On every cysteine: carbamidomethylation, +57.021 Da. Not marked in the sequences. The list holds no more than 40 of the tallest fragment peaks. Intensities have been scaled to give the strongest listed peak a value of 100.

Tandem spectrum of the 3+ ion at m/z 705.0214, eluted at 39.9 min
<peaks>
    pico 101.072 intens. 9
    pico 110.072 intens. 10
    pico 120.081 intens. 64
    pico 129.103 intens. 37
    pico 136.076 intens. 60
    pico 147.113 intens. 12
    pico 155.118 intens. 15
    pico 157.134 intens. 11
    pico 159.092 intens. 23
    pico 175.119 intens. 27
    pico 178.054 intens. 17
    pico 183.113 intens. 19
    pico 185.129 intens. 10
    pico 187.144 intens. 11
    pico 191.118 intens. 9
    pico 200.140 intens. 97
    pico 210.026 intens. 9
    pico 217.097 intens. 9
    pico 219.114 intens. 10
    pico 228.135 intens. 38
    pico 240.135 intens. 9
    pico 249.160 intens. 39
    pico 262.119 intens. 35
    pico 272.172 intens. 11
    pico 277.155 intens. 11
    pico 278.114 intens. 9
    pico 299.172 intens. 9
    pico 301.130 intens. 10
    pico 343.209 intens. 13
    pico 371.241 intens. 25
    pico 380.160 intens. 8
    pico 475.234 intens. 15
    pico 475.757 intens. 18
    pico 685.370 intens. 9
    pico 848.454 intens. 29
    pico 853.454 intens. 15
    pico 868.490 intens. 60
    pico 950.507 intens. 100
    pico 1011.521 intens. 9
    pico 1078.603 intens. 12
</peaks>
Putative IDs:
1. NLADGTWNYKPPQAADVPR: 90%
Modified residues: none; Chemical formula: C94H141N27O29; Precursor mass error: +1.7 ppm; Backbone bonds with an ion: 8 of 18; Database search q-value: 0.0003; Neutral mass: 2112.042 Da
Peaks accounted for:
101.072  imm. Q
136.076  imm. Y
157.134  internal-LA-CO
159.092  imm. W
175.119  y1
185.129  internal-LA
200.140  a2
228.135  b2
272.172  y2
278.114  internal-NY
299.172  b3
301.130  internal-WN
371.241  y3
475.757  y9²⁺
853.454  y8
950.507  y9
1078.603  y10

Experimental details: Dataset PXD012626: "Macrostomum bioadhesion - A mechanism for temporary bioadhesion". Organism(s): Macrostomum lignano. Conditions of this sample: strain: DV1; material: tail tissue; extract: deglycosylated. For digestion, trypsin was used. Acquisition: HCD on Q Exactive.